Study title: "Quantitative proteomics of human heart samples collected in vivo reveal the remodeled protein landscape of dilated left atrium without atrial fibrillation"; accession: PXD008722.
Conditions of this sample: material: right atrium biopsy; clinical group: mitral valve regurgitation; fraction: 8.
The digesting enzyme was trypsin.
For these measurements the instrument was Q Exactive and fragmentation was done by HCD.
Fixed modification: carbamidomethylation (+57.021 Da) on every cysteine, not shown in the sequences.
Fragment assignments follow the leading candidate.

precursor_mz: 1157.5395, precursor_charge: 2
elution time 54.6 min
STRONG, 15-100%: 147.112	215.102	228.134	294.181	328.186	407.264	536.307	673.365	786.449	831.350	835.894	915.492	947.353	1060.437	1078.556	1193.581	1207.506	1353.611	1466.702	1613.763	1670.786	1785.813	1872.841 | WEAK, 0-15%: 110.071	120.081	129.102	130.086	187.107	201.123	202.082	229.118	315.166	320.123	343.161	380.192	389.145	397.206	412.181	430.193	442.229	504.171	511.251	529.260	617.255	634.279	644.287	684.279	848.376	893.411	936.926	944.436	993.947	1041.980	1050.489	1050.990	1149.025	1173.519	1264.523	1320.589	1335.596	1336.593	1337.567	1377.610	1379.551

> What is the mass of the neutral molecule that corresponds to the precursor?
It is 2313.064 Da, since (m/z − 1.00728) × 2 gives that value.

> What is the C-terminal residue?
Lysine, symbol K.

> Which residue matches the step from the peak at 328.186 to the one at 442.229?
For a gap of 114.043, the match is asparagine (N), with residue mass 114.043.

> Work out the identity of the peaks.
y1 147.11; y2 294.18; y3 407.26; y4 536.31; y5 673.37; y6 786.45; y7 915.49; y8 1078.56; y9 1193.58; y10 1353.61; y11 1466.70; y12 1613.76; y13 1670.79; y13²⁺ 835.89; y14 1785.81; y14²⁺ 893.41; y15 1872.84; y15²⁺ 936.93; y16²⁺ 993.95; y17²⁺ 1050.49; b2 215.10; b3 328.19; b4 442.23; b5 529.26; b6 644.29; b8 848.38; y1-H2O 129.10; y1-NH3 130.09; y10-H2O 1335.60; y10-NH3 1336.59; y17-NH3²⁺ 1041.98; b5-H2O 511.25; b7-NH3 684.28; b8-NH3 831.35; b9-NH3 944.44; a2 187.11; parent-NH3²⁺ 1149.03; internal DL-CO 201.12; internal NS 202.08; internal LN 228.13; internal DL 229.12; internal LNS 315.17; internal N(+0.98)GF 320.12; internal DLN 343.16; internal ELH 380.19; internal ICD 389.15; internal DLNS 430.19; imm. H 110.07; imm. F 120.08; y17²⁺ 13C 1050.99

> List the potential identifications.
* VDLNSN(+0.98)GFICDYELHELFK 0.99

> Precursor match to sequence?
The error is +0.9 ppm relative to the theoretical m/z of 1157.5385.